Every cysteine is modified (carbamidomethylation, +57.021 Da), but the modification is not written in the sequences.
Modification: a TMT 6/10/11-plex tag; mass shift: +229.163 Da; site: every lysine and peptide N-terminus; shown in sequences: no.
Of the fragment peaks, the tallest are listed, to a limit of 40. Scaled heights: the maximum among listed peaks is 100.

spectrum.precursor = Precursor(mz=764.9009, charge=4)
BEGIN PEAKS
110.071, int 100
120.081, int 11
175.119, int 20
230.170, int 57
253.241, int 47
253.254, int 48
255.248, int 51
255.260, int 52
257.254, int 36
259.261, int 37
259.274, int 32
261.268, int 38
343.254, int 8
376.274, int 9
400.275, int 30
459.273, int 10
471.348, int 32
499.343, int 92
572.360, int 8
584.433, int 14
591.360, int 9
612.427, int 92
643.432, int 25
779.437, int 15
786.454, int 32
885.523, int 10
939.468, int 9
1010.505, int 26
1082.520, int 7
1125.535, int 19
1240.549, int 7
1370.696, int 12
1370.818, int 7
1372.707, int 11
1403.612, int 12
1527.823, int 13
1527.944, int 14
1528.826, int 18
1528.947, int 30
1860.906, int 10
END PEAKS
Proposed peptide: IGVLHTDTETKYDDACSTGFVIR
Certainty: 99%
Formula: C128[13C]8H216N32[15N]2O43S | Precursor error: +1.8 ppm | Intensity explained: 50% | Backbone bonds with an ion: 12 of 22 | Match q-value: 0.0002
Peak annotations:
- 110.071: H immonium
- 120.081: F immonium
- 175.119: y1
- 230.170: tag ion
- 343.254: b1
- 400.275: b2
- 471.348: a3
- 499.343: b3
- 584.433: a4
- 591.360: y5
- 612.427: b4
- 779.437: y7
- 939.468: y8
- 1010.505: y9
- 1125.535: y10
- 1240.549: y11
- 1403.612: y12

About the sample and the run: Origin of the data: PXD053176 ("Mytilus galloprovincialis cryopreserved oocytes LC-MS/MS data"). Source species: Mytilus galloprovincialis. Cleavage enzyme: trypsin. Spectra from LTQ Orbitrap Elite.